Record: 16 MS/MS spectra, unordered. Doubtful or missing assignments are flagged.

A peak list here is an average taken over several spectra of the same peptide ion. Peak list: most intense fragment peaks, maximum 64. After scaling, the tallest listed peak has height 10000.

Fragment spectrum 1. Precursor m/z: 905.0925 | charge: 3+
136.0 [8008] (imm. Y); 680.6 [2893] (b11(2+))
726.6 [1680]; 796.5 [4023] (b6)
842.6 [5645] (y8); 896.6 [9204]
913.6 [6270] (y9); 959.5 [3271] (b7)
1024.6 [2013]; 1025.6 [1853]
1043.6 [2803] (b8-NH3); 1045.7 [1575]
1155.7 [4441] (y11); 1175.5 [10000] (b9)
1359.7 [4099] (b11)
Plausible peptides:
* RTMEMM[Oxidation]YTDIAQALEANGIEANPK | 55%
* RTM[Oxidation]EMMYTDIAQALEANGIEANPK | 20%
* RTMEM[Oxidation]MYTDIAQALEANGIEANPK | 15%
These differ only in where the modification sits.
From protein: Phospholipase D alpha 1 (PLD1, Q43270) | Position in protein: 595-618

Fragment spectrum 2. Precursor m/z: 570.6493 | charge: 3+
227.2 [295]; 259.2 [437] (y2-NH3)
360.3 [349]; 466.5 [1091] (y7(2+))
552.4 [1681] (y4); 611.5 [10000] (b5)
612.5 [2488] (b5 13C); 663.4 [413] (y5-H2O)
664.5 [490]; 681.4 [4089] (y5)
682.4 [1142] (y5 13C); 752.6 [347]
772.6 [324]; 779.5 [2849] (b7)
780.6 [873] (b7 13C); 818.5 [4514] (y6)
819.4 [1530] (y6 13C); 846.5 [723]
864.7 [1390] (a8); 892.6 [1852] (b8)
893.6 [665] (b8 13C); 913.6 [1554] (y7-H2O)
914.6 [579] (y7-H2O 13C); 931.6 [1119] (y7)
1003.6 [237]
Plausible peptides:
* RLLLDPAIHEEFTR | 90%
Formula: C77H124N22O22 | Monoisotopic mass: 1708.9261 Da | Order taken from the database: R1-D5, P6-A7, E11-R14

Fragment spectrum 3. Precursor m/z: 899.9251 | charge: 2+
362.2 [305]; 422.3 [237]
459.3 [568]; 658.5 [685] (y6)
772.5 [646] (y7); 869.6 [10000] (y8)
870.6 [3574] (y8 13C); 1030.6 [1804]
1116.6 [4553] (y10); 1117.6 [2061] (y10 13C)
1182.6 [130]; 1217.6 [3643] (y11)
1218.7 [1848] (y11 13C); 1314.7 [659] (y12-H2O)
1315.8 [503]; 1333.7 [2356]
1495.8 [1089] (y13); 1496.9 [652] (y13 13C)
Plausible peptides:
* VGFYDTSC[Carbamidomethyl]PNAEALVR | 90%
Formula: C78H119N21O26S | Monoisotopic mass: 1797.8356 Da | From protein: Peroxidase 1 (PER1, A5H8G4) | Position in protein: 37-52 | Order taken from the database: V1-F3, Y4-D5, S7-C8, A11-R16

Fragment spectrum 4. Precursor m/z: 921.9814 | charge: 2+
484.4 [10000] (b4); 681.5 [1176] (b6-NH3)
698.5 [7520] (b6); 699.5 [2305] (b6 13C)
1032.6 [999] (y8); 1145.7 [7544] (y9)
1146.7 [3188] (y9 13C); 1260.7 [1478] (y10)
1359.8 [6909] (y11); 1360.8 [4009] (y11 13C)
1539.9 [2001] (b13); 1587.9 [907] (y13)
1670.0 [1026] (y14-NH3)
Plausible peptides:
* RVIDVDLTEQQLEER | 90%
Formula: C77H131N23O29 | Monoisotopic mass: 1841.9483 Da | Order taken from the database: R1-V2, I3-D4, T8-E13, E14-R15

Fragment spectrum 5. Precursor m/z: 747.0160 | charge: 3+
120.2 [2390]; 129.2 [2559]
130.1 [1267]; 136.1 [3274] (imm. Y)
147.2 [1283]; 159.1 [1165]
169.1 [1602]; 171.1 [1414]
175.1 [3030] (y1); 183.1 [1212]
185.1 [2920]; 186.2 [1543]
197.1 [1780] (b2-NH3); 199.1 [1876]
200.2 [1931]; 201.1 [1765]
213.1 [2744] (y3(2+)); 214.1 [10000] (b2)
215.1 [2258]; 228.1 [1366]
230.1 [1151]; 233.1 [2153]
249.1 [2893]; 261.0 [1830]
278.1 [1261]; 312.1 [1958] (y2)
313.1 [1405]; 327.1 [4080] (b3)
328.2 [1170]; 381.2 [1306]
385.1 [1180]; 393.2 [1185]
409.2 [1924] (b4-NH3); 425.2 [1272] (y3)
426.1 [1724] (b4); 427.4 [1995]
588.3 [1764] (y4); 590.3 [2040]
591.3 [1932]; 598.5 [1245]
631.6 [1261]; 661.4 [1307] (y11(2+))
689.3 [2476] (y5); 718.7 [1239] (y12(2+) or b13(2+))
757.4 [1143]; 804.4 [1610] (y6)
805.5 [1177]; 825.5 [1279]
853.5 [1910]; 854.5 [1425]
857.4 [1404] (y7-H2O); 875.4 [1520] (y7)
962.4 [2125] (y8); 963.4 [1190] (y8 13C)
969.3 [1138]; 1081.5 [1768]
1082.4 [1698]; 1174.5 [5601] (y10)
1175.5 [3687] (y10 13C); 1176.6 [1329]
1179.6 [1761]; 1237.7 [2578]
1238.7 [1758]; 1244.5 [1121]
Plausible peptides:
* VNIVVN[Deamidated]YDM[Oxidation]PDSADTYLHR | 60%
* VN[Deamidated]IVVNYDM[Oxidation]PDSADTYLHR | 35%
These differ only in where the modification sits.

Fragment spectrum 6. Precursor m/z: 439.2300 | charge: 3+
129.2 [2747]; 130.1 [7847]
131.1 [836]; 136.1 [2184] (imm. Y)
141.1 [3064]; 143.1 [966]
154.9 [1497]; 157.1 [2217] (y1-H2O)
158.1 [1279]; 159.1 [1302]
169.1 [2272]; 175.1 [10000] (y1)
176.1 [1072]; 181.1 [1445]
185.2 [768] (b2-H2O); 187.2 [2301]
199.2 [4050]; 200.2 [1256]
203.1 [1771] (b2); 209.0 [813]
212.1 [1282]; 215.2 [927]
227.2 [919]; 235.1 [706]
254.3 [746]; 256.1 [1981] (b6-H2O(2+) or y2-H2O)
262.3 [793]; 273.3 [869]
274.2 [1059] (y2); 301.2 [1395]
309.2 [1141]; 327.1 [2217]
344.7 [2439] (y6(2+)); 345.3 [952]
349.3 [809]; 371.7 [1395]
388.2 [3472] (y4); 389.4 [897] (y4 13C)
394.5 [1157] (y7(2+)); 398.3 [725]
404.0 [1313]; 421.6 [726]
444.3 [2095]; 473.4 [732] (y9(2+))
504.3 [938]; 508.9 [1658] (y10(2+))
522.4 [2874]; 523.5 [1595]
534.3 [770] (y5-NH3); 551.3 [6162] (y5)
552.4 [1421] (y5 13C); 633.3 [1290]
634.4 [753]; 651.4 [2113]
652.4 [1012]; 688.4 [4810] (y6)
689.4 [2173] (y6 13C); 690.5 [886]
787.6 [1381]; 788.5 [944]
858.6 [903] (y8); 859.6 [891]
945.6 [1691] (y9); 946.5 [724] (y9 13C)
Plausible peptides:
* TTPASAVHYGGVR | 99%
Formula: C57H90N18O18 | Monoisotopic mass: 1314.6680 Da | Order taken from the database: none

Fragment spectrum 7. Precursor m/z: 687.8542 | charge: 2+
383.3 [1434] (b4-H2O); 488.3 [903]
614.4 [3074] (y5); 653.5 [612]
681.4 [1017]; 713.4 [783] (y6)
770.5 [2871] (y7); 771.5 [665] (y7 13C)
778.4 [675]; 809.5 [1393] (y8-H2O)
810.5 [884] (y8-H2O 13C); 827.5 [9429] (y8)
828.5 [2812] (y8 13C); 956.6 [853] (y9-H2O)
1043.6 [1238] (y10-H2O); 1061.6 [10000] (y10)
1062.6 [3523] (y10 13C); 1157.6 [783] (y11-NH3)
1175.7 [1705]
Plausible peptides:
* TVISFGGVTNDHK | 90%
Formula: C60H95N17O20 | Monoisotopic mass: 1373.6939 Da | Order taken from the database: T1-I3, S4-F5, T9-K13

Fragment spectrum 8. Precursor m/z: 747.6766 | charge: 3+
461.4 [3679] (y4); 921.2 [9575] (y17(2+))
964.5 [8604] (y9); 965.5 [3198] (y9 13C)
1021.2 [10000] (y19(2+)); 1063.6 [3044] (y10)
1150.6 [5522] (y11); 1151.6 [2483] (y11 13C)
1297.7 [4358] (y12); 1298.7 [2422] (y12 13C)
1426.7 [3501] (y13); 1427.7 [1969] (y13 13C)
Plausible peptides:
* SLAEGEEVEFSVSEGDDGRTK | 90%
Formula: C92H145N25O40 | Monoisotopic mass: 2240.0081 Da | Order taken from the database: S1-L2, A3-E4, G5-V8, S13-D17, G18-K21

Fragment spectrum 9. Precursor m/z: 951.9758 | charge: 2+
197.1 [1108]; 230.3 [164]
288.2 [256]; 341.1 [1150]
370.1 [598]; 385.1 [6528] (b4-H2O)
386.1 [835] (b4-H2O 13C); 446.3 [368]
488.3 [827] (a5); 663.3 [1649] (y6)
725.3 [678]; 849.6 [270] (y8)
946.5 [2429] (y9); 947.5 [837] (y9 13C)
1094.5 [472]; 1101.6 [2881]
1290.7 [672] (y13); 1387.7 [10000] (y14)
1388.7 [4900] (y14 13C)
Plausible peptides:
* TEATIPGGETPADLGQAFK | 90%
Formula: C83H131N21O30 | Monoisotopic mass: 1901.9371 Da | Order taken from the database: T1-I5, G7-T10, A12-D13, L14-K19

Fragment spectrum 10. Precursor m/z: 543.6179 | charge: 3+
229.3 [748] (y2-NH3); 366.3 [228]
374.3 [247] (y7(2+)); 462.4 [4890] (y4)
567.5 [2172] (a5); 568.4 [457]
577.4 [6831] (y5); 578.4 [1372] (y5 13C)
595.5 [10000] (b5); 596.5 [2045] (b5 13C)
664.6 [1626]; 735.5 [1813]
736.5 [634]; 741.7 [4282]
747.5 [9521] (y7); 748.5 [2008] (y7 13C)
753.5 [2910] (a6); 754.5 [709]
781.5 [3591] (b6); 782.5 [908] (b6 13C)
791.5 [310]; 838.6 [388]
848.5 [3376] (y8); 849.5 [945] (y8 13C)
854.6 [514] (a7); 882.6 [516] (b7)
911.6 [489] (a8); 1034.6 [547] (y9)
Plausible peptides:
* RIVPEWTGLDSEAR | 90%
Formula: C71H113N21O23 | Monoisotopic mass: 1627.8318 Da | Order taken from the database: R1-E5, G8-L9, S11-R14

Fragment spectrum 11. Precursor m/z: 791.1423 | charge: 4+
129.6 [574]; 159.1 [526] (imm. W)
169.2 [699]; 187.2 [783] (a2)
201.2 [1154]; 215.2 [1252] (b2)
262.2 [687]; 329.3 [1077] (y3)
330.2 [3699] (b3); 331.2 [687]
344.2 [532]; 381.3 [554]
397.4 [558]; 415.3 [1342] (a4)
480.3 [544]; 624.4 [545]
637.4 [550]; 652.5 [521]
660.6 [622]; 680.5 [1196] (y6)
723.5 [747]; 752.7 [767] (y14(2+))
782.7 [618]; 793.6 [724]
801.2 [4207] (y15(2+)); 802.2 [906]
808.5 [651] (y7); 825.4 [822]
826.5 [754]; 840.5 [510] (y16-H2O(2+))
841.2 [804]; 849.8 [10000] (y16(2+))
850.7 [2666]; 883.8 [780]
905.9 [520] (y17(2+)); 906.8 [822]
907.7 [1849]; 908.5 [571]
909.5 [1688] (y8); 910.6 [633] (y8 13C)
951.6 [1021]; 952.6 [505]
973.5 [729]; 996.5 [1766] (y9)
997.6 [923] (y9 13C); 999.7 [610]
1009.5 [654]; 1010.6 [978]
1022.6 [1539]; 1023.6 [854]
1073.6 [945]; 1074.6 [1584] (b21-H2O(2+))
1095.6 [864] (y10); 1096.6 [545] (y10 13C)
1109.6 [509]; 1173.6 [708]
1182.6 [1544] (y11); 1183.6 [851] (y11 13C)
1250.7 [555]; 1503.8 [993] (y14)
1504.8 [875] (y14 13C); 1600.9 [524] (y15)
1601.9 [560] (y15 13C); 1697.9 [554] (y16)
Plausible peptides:
* VDDIASAGVTHVWLPPPSHSVSTQGYMPGR | 99%
Formula: C140H213N39O43S | Monoisotopic mass: 3160.5400 Da | Order taken from the database: V1-D2, I4-W13, P17-H19, G25-M27, P28-R30

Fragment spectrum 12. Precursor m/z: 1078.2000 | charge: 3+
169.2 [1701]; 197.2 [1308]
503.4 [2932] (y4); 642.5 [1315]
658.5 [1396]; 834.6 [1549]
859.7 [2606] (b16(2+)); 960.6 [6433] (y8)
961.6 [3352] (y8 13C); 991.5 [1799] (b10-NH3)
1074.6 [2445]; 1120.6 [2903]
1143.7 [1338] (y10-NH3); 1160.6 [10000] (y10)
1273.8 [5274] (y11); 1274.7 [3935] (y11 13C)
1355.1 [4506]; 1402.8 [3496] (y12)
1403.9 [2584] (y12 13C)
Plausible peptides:
* VLEADLAQPAHDVDENLEISLDNDLNIEK | 60%

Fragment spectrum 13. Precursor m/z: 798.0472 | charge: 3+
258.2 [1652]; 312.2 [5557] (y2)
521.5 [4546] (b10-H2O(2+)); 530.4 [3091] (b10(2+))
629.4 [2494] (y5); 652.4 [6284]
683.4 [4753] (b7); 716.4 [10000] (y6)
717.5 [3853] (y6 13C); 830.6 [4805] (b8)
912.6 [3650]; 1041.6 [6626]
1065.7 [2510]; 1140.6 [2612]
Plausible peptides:
* TPGGELQFQTEVEM[Oxidation]ISM[Oxidation]AVHR | 90%
Formula: C101H162N28O35S2 | Monoisotopic mass: 2391.1199 Da | Order taken from the database: T1-Q7, Q9-T10, E11-I15, M17-V19, H20-R21

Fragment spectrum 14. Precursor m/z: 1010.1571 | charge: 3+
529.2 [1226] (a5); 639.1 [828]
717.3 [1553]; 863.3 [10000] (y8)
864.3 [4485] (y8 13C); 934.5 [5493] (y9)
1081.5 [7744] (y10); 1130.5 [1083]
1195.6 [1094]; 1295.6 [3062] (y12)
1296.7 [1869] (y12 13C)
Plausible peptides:
* VDTQINAQLTDSYNGLTIM[Oxidation]APTNAAFDK | 60%

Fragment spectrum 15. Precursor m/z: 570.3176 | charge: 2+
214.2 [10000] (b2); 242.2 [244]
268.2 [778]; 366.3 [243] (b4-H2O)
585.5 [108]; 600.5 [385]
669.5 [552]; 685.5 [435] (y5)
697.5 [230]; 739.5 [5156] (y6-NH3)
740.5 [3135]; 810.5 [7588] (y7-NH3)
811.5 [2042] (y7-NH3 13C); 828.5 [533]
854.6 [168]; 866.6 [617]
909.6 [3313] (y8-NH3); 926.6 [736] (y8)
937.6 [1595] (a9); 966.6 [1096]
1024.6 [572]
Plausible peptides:
* VNVAAERPQR | 90%
Formula: C47H82N18O15 | Monoisotopic mass: 1138.6207 Da | Order taken from the database: V1-N2, V3-A5, E6-R10

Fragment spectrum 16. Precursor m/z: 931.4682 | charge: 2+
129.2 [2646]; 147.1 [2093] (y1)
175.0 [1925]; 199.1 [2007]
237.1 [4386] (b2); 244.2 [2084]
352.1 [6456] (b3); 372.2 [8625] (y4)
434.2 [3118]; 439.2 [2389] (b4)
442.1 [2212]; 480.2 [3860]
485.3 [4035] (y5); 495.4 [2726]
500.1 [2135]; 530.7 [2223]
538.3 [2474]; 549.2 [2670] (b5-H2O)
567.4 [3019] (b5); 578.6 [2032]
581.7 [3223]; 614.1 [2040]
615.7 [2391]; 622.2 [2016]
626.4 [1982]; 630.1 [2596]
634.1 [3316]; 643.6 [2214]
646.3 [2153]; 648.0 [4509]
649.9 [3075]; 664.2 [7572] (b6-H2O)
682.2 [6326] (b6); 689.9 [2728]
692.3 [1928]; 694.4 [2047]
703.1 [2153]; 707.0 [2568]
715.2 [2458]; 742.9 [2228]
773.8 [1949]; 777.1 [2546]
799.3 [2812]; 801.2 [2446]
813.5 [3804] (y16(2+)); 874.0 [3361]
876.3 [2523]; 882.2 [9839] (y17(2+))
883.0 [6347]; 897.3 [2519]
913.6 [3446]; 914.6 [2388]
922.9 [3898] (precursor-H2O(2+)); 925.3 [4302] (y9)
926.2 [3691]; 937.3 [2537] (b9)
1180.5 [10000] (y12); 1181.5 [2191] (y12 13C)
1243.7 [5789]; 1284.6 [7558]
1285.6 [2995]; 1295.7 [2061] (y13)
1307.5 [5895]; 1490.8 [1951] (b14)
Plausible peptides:
* VHDSKDPSAPEVDLPGAK | 99%
Formula: C80H128N22O29 | Monoisotopic mass: 1860.9218 Da | Order taken from the database: P7-A9, P10-D13, P15-A17

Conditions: organism=Zea mays. For these spectra the fragmentation method was HCD. The fragment scans are low resolution (about ±0.5 m/z).